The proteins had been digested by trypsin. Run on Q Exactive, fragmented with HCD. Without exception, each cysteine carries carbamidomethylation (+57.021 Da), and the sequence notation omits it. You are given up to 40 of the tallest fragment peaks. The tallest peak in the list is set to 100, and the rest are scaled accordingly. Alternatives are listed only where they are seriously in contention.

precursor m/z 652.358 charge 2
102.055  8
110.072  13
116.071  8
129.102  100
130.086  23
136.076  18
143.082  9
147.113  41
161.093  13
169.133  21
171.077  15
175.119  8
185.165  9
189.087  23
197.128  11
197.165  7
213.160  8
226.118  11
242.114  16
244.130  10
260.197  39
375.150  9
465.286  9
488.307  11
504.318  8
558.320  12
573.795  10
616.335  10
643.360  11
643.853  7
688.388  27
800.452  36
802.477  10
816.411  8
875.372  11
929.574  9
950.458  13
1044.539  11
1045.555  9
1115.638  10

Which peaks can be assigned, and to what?
147.113 y(1) +K, 260.197 y(2) +L, 488.307 y(4) +VE, 688.388 y(6) +AE, 929.574 y(8) +KL, 465.286 y(8)^2+, 1115.638 y(10) +AD, 558.320 y(10)^2+, 189.087 b(2) +ST, 375.150 b(4) +AD, 616.335 b(6) +KL, 816.411 b(8) +AE, 129.102 y(1)-H2O, 130.086 y(1)-NH3, 171.077 b(2)-H2O, 242.114 b(3)-H2O, 161.093 a(2), 643.360 precursor-H2O^2+, 643.853 precursor-NH3^2+, 244.130 int DK, 102.055 E immonium

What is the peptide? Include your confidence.
- STADKLAEVELK: 99%

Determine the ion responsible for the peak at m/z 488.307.
m/z 488.307 is identified as y(4), representing the last 4 residues (VELK), charge 1+.

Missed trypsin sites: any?
n = 1; after K5.

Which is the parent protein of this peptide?
Tropomyosin (NEMVEDRAFT_v1g210012, A7SC63), residues 121 to 132.